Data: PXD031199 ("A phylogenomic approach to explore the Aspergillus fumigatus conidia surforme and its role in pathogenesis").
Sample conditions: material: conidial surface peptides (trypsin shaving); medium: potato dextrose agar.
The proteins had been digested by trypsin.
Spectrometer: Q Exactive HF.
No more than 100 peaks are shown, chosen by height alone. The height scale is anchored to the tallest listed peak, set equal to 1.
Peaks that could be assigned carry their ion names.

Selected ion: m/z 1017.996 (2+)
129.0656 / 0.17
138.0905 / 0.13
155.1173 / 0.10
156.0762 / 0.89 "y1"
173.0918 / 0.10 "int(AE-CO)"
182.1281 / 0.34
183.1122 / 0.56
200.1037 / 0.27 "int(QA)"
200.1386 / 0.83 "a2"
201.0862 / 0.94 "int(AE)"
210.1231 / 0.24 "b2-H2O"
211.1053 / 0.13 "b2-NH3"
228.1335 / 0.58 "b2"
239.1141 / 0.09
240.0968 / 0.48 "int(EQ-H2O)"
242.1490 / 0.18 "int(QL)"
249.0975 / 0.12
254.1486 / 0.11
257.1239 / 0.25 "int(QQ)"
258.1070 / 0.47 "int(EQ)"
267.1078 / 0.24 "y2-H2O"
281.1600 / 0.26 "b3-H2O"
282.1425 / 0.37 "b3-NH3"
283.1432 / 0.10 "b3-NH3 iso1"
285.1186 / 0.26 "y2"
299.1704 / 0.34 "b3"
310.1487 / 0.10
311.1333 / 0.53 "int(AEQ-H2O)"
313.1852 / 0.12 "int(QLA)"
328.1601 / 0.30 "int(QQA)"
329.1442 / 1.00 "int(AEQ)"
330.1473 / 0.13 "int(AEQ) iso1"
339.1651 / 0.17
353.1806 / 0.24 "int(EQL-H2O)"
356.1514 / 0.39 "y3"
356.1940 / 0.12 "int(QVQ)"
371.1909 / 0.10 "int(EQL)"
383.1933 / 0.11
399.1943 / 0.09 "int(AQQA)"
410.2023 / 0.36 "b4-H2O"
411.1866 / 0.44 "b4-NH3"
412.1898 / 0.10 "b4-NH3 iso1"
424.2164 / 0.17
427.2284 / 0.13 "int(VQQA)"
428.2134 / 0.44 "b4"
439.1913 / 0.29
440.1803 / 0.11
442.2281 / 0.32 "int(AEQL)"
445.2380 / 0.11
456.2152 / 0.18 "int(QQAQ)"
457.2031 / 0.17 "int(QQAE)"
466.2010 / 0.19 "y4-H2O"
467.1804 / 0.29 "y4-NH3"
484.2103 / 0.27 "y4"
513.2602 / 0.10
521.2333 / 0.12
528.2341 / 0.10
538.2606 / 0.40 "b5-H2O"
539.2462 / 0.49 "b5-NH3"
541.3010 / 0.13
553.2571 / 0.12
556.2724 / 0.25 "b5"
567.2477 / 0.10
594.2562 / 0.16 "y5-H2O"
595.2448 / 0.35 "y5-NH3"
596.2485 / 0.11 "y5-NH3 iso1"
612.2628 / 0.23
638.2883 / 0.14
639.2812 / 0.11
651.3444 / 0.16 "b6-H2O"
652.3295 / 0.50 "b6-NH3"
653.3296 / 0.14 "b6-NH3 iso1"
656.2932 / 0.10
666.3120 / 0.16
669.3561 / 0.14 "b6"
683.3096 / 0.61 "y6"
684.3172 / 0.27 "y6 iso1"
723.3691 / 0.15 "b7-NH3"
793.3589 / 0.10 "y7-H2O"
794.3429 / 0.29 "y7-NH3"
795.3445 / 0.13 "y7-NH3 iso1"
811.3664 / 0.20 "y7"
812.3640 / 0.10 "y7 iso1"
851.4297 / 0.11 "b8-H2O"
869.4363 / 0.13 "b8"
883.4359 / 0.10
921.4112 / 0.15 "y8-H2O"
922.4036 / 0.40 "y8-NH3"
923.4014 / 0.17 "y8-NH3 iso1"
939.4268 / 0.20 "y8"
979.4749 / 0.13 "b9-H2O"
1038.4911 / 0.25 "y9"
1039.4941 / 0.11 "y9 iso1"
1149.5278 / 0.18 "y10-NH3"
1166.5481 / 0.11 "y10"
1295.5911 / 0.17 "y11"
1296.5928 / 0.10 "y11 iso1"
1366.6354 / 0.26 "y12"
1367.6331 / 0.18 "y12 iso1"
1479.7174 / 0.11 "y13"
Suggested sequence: QVAEQLAEQVQQAQQAEH - confident
Molecular formula: C84H135N27O32
Monoisotopic mass: 2033.9766 Da
Share of listed intensity explained: 83%
Bond coverage: 15 of 17
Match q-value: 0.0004
Observed mass: 2033.977 Da
Specificity: one end was not made by the enzyme
Order not fixed by the main ion series: Q1-V2, A13-Q14